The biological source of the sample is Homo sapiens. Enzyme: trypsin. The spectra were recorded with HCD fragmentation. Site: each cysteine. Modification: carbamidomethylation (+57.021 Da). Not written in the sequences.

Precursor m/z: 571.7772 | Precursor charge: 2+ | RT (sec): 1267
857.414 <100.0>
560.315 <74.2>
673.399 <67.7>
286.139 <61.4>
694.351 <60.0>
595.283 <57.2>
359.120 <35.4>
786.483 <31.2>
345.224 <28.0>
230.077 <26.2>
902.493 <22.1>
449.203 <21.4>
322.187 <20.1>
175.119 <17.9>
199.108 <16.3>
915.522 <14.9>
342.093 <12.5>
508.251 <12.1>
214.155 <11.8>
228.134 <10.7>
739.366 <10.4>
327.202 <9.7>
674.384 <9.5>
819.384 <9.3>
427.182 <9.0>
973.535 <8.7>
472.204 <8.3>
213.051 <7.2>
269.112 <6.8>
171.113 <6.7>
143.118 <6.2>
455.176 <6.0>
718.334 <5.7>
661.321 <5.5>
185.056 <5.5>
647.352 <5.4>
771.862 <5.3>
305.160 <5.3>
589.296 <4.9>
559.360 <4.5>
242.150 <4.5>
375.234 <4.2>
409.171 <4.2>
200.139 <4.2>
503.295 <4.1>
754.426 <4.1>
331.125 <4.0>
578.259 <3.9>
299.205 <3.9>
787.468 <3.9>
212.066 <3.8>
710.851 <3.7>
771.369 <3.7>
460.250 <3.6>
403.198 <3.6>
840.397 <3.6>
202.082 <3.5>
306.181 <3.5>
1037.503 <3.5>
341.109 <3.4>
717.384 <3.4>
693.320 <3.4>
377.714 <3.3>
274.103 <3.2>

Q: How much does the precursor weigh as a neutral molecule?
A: The calculation (m/z − 1.00728) × 2 returns 1141.540 Da.

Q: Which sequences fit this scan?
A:
1. [+42.0106]-DKYVSGEFR - 98%

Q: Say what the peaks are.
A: 175.12 (y_1); 269.11 (b_2-NH3); 274.10 (int SGE); 286.14 (b_2); 305.16 (y_2-NH3); 322.19 (y_2); 449.20 (b_3); 508.25 (y_4); 578.26 (y_5-NH3); 595.28 (y_5); 694.35 (y_6); 857.41 (y_7)

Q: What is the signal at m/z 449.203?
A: m/z: 449.203 | Ion: b_3 | Description: the first 3 residues (DKY), charge 1+

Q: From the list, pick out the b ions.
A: b2 and b3.

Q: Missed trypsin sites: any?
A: Missed cleavages: 1; C-terminal to K2.

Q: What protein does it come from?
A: Serine/threonine-protein kinase RIO1 (RIOK1, Q9BRS2), residues 221 to 229.